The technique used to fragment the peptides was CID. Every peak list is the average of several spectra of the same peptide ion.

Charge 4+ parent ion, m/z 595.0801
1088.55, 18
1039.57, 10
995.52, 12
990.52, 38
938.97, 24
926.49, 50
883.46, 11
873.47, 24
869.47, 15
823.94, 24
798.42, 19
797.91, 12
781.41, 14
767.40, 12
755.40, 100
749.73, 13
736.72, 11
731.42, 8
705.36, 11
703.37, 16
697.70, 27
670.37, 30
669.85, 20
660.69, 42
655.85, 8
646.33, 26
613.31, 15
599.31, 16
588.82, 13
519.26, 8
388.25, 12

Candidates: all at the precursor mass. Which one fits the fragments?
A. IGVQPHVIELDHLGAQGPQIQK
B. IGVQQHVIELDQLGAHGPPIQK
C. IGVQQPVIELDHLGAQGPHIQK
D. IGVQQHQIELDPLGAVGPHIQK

IGVQPHVIELDHLGAQGPQIQK, candidate A. The counts of b and y ions that match are 18 for A, 8 for B, 7 for C and 7 for D.

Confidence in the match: very high, 99%
Assigned peaks: {"755.40": "y21^3+", "926.49": "y9", "660.69": "y18^3+", "990.52": "y18^2+", "670.37": "y6", "646.33": "y12^2+", "823.94": "y15^2+", "873.47": "y16^2+", "669.85": "b12^2+", "798.42": "y7", "703.37": "y19^3+", "869.47": "y8", "781.41": "y7-17", "588.82": "y11^2+", "767.40": "y14^2+", "388.25": "y3", "995.52": "b19^2+", "1039.57": "y10", "731.42": "b7"}